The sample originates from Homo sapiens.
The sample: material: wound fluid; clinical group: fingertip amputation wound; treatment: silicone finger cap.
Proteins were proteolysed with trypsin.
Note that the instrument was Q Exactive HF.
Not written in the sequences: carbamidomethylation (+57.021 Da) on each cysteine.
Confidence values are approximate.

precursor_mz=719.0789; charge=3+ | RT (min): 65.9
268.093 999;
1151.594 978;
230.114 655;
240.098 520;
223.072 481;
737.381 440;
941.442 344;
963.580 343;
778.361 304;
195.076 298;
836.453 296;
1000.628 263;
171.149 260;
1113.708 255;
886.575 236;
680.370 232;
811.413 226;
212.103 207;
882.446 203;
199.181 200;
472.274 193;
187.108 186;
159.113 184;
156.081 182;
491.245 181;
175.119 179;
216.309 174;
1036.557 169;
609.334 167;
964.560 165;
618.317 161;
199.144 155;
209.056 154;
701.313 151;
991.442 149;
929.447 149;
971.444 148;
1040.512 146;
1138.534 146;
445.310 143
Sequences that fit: {"TQTVQAHYILNGGTLLGLKK": "highly likely"}
PTMs: none
Precursor mass error: -0.6 ppm
Explained intensity: 20%
Cleavages seen: 6 of 19
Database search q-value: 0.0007
Protein: Alpha-2-macroglobulin (A2M, P01023)
Residues: 473-492
Taxon: Homo sapiens
Residues whose order the peaks leave open: T1-Q2, T3-Y8, G12-L16, G17-K20
Peak assignments:
268.093 999 (?);
1151.594 978 (?);
230.114 655 (b2);
240.098 520 (?);
223.072 481 (?);
737.381 440 (?);
941.442 344 (?);
963.580 343 (y18++);
778.361 304 (?);
195.076 298 (?);
836.453 296 (?);
1000.628 263 (y10);
171.149 260 (?);
1113.708 255 (y11);
886.575 236 (y9);
680.370 232 (?);
811.413 226 (?);
212.103 207 (b2-H2O);
882.446 203 (?);
199.181 200 (?);
472.274 193 (?);
187.108 186 (?);
159.113 184 (?);
156.081 182 (?);
491.245 181 (?);
175.119 179 (?);
216.309 174 (?);
1036.557 169 (?);
609.334 167 (?);
964.560 165 (?);
618.317 161 (?);
199.144 155 (?);
209.056 154 (?);
701.313 151 (?);
991.442 149 (?);
929.447 149 (b8);
971.444 148 (?);
1040.512 146 (?);
1138.534 146 (?);
445.310 143 (y4)